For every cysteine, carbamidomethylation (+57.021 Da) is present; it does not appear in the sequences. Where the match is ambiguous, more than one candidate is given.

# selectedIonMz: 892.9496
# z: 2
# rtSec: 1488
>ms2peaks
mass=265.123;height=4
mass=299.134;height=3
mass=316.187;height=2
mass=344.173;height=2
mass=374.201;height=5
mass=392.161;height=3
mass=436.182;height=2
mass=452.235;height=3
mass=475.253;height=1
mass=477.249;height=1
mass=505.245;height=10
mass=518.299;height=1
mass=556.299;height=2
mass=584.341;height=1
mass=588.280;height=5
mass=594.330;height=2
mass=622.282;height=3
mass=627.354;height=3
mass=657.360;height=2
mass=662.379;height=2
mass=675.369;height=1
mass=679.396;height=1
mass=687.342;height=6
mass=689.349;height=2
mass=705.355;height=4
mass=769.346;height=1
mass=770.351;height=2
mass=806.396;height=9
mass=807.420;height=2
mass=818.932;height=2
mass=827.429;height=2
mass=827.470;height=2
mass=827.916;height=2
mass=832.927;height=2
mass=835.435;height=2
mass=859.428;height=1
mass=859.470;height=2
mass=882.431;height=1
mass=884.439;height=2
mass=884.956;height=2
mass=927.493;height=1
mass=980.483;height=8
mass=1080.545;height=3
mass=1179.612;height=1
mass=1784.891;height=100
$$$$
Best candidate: MPYLTVTPLFSVCEK
How sure: very high
Mods: only the fixed ones | Formula: C82H129N17O23S2 | Monoisotopic mass: 1783.8889 Da | Error: -2.4 ppm | Explained intensity: 73% | Cleavages seen: 10 of 14 | From protein: Anaerobic ribonucleoside-triphosphate reductase (Amuc_0862, B2UQG0) | Position in protein: 659-673 | Observed mass: 1783.885 Da
Annotation:
436.182,y3
622.282,y5
769.346,y6
882.431,y7
1080.545,y9
1179.612,y10
827.429,y14(2+)
392.161,b3
505.245,b4
705.355,b6
806.396,b7
818.932,y14-NH3(2+)
588.280,b5-H2O
687.342,b6-H2O
477.249,a4
884.439,prec-NH3(2+)
1784.891,prec
475.253,PYLT internal
675.369,PYLTVT internal

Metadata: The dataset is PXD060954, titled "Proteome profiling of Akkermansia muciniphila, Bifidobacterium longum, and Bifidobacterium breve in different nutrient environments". In terms of species, the sample is from Akkermansia muciniphila ATCC BAA-835. Recorded for this sample: strain: ATCC BAA-835; treatment: monoculture; medium: BHI base medium; material: cell pellet; time: 24 h. Proteins were proteolysed with trypsin. Acquired on timsTOF Pro.